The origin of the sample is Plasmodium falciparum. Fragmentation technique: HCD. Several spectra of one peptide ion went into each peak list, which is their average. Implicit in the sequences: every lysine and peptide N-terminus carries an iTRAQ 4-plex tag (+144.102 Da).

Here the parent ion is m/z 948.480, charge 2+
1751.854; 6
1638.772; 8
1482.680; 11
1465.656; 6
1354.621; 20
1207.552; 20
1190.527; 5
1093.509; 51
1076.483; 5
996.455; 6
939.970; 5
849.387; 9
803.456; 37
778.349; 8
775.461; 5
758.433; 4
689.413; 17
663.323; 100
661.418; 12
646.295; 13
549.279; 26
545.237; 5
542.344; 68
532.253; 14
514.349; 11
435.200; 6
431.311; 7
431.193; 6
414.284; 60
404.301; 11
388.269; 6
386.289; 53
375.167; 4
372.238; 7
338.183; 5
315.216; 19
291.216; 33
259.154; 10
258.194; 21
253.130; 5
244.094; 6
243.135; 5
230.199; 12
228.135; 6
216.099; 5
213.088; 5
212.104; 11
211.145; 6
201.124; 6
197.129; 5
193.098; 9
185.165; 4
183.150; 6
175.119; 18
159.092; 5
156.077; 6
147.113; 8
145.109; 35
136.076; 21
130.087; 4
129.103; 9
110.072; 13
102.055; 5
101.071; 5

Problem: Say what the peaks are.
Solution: 175.119 -> y1 +R | 338.183 -> y2 +Y | 549.279 -> y4 +PN | 663.323 -> y5 +N | 778.349 -> y6 +D | 849.387 -> y7 +A | 996.455 -> y8 +F | 1093.509 -> y9 +P | 1207.552 -> y10 +N | 1354.621 -> y11 +F | 1482.680 -> y12 +Q | 1638.772 -> y14 +GV | 258.194 -> b1 +L | 315.216 -> b2 +G | 414.284 -> b3 +V | 542.344 -> b4 +Q | 689.413 -> b5 +F | 803.456 -> b6 +N | 435.200 -> y3-NH3 | 532.253 -> y4-NH3 | 646.295 -> y5-NH3 | 1076.483 -> y9-NH3 | 1190.527 -> y10-NH3 | 1465.656 -> y12-NH3 | 230.199 -> a1 | 386.289 -> a3 | 514.349 -> a4 | 661.418 -> a5 | 775.461 -> a6 | 939.970 -> parent-NH3(2+) | 212.104 -> NP internal | 228.135 -> VQ internal | 375.167 -> PNY internal | 431.193 -> PFAD internal | 545.237 -> PFADN internal | 101.071 -> imm(Q) | 136.076 -> imm(Y) | 145.109 -> intact tag

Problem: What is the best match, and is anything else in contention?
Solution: LGVQFNPFADNPNYR
Confidence: very high, 99%

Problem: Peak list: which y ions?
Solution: y1, y2, y4, y5, y6, y7, y8, y9, y10, y11, y12 and y14.

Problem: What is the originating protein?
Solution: Acidic leucine-rich nuclear phosphoprotein 32-related protein (PF14_0257, Q8ILI6), residues 135 to 149.